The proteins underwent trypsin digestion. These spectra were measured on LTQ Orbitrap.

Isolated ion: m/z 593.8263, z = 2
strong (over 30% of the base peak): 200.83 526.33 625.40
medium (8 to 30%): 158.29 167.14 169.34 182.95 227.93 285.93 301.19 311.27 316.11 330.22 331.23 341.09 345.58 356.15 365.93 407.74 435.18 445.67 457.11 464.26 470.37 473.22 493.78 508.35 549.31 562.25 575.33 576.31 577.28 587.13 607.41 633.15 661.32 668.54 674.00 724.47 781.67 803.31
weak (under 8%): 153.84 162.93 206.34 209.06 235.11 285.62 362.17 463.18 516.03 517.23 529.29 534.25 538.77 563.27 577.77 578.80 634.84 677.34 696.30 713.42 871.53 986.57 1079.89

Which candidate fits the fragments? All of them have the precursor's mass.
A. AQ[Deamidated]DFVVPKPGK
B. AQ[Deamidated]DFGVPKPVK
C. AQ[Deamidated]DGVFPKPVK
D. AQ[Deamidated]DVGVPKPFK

A - AQ[Deamidated]DFVVPKPGK. Count the b and y ions that match: 10 for A, 6 for B, 4 for C and 4 for D.

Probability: 99%
What each peak is: y3 at 301.19 | b3 at 316.11 | int. DFV at 362.17 | a4 at 435.18 | b4 at 463.18 | y9++ at 493.78 | y5 at 526.33 | y6 at 625.40 | b6 at 661.32 | y7 at 724.47 | y8 at 871.53 | y9 at 986.57